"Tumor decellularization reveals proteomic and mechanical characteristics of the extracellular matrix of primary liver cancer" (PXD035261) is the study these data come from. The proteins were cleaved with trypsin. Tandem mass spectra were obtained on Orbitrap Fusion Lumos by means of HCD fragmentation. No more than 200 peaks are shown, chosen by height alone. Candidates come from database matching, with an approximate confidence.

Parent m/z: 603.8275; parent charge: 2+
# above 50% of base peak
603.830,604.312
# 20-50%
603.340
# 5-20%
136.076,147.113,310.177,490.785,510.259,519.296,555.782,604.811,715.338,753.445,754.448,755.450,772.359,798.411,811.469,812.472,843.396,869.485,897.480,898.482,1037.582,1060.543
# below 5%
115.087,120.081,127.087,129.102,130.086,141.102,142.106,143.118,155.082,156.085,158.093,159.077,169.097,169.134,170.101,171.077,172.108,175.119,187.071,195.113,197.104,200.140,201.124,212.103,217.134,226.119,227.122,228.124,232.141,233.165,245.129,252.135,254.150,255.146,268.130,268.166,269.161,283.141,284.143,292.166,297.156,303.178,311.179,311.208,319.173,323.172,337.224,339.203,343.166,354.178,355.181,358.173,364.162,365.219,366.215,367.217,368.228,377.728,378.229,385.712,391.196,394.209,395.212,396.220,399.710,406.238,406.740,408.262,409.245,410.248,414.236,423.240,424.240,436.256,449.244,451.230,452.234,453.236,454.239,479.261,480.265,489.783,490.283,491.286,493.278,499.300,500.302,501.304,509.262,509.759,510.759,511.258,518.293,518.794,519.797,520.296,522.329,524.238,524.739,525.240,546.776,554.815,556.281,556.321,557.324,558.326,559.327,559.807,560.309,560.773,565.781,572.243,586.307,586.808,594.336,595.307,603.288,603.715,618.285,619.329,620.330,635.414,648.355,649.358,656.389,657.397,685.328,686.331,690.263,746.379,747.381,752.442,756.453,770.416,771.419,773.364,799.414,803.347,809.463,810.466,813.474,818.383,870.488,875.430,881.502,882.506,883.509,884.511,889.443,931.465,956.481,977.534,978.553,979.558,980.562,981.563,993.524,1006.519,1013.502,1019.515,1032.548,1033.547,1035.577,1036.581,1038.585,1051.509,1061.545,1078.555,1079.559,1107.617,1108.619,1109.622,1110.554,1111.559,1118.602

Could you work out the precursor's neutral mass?
1205.640 Da, which is the difference m/z − 1.00728 multiplied by 2.

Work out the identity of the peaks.
147.11 is y1, 310.18 is y2, 409.25 is y3, 522.33 is y4, 635.41 is y5, 993.52 is y8, 572.24 is b5, 685.33 is b6, 343.17 is b6++, 798.41 is b7, 399.71 is b7++, 897.48 is b8, 449.24 is b8++, 1060.54 is b9, 129.10 is y1-H2O, 130.09 is y1-NH3, 292.17 is y2-H2O, 197.10 is b2-NH3, 391.20 is b7-NH3++, 770.42 is a7, 869.49 is a8, 1032.55 is a9, 603.83 is parent++, 136.08 is imm. Y, 311.18 is y2 isotope, 410.25 is y3 isotope, 686.33 is b6 isotope, 771.42 is a7 isotope, 799.41 is b7 isotope, 870.49 is a8 isotope, 898.48 is b8 isotope, 1033.55 is a9 isotope, 1061.55 is b9 isotope

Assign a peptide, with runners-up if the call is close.
GRDNELLVYK 99%

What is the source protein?
Serum amyloid P-component (APCS, P02743), residues 75 to 84.

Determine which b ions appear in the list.
b5, b6, b7, b8 and b9.

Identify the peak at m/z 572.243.
The peak at m/z 572.243 is b5: the first 5 residues (GRDNE), charge 1+.

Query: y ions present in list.
y1, y2, y3, y4, y5 and y8.